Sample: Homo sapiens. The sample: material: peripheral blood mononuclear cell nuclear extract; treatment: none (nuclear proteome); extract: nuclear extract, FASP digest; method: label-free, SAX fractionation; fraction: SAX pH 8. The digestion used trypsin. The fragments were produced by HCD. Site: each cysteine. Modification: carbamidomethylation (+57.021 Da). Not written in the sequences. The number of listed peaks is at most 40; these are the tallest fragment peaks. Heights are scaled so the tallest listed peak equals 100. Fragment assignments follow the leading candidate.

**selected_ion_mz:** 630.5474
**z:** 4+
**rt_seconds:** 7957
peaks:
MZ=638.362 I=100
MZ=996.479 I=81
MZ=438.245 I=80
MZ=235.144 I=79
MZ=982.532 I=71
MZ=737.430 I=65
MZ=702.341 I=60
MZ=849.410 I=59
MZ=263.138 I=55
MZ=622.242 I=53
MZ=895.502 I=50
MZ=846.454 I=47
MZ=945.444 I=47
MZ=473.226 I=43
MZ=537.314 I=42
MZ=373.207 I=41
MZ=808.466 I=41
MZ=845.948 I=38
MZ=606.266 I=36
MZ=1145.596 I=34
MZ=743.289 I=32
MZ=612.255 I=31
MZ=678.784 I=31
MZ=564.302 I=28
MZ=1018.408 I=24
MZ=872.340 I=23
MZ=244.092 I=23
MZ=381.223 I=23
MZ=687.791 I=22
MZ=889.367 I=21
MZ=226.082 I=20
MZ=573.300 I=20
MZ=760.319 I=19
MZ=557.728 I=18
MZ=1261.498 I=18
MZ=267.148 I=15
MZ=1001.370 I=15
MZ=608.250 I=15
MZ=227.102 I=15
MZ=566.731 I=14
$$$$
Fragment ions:
| m/z | ion |
|---|---|
| 638.362 | y6 |
| 438.245 | y4 |
| 982.532 | y10 |
| 737.430 | y7 |
| 622.242 | b10-H2O^2+ |
| 895.502 | y9 |
| 537.314 | y5 |
| 808.466 | y8 |
| 1145.596 | y11 |
| 743.289 | b6-NH3 |
| 612.255 | b5-NH3 |
| 678.784 | b11-H2O^2+ |
| 564.302 | y11-H2O^2+ |
| 1018.408 | b8 |
| 872.340 | b7-NH3 |
| 244.092 | int(EN) |
| 381.223 | y3 |
| 687.791 | b11^2+ |
| 889.367 | b7 |
| 226.082 | int(EN-H2O) |
| 573.300 | y11^2+ |
| 760.319 | b6 |
| 557.728 | b9-H2O^2+ |
| 1261.498 | b10 |
| 267.148 | y2-NH3 |
| 1001.370 | b8-NH3 |
| 566.731 | b9^2+ |
Proposed peptides:
#1 QSRPCMEENELYSSAVTVGPHK, probability 99%
Modified residues: only the fixed ones
Precursor mass error: +1.0 ppm
Share of listed intensity explained: 60%
Protein's organism: Homo sapiens
Order taken from the database: Q1-M6, P20-K22
Looks chimeric with: VYFFGSGQPEK [z=2] - b2 263.138, y3 373.207, y7 702.341, y8 849.410, y9 996.479